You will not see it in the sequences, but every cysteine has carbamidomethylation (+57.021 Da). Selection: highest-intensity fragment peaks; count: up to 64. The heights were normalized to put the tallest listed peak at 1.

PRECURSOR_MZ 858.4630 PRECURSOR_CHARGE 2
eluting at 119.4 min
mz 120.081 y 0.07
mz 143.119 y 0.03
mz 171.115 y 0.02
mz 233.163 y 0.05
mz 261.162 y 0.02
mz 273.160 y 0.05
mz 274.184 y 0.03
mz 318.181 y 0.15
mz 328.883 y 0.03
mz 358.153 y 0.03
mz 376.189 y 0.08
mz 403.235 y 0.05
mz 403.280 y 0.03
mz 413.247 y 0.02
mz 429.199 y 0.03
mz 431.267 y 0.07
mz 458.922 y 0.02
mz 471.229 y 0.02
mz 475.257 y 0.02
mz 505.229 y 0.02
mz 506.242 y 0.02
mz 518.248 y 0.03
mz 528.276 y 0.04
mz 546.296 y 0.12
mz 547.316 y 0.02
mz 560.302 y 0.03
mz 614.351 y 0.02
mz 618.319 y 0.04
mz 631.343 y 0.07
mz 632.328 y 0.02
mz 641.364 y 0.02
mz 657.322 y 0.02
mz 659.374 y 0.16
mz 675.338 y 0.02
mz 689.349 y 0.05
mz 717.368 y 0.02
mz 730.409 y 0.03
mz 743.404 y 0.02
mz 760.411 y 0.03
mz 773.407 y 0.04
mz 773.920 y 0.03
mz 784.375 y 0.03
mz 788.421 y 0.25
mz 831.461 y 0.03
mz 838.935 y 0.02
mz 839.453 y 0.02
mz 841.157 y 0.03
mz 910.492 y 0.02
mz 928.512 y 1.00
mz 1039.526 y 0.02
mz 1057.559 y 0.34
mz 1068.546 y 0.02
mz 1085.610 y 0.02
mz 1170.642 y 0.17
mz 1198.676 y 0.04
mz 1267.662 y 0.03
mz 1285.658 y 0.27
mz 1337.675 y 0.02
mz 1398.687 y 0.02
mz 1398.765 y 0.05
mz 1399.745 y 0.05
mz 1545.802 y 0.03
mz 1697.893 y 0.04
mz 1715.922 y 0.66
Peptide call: AVFLDLEPTVIDEVR
Assignment confidence: 0.99
Monoisotopic mass: 1714.9142 Da
Error: -1.6 ppm
Explained intensity: 82%
Bonds covered: 12 of 14
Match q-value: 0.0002
Order taken from the database: A1-V2, V14-R15
Labelled peaks: 120.081 (immonium F) | 143.119 (a2) | 171.115 (b2) | 261.162 (int(FL)) | 274.184 (y2) | 318.181 (b3) | 376.189 (int(FLD)) | 403.235 (y3) | 413.247 (b4-H2O) | 431.267 (b4) | 475.257 (int(VFLD)) | 518.248 (y4) | 528.276 (b5-H2O) | 546.296 (b5) | 631.343 (y5) | 641.364 (b6-H2O) | 659.374 (b6) | 730.409 (y6) | 773.407 (y13++) | 788.421 (b7) | 831.461 (y7) | 910.492 (y8-H2O) | 928.512 (y8) | 1039.526 (y9-H2O) | 1057.559 (y9) | 1170.642 (y10) | 1198.676 (b11) | 1267.662 (y11-H2O) | 1285.658 (y11) | 1398.765 (y12) | 1545.802 (y13) | 1715.922 (prec)

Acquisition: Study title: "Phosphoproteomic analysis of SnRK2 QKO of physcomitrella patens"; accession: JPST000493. The sample: organism: Physcomitrella patens. The proteins had been digested by trypsin. Instrument | TripleTOF 5600.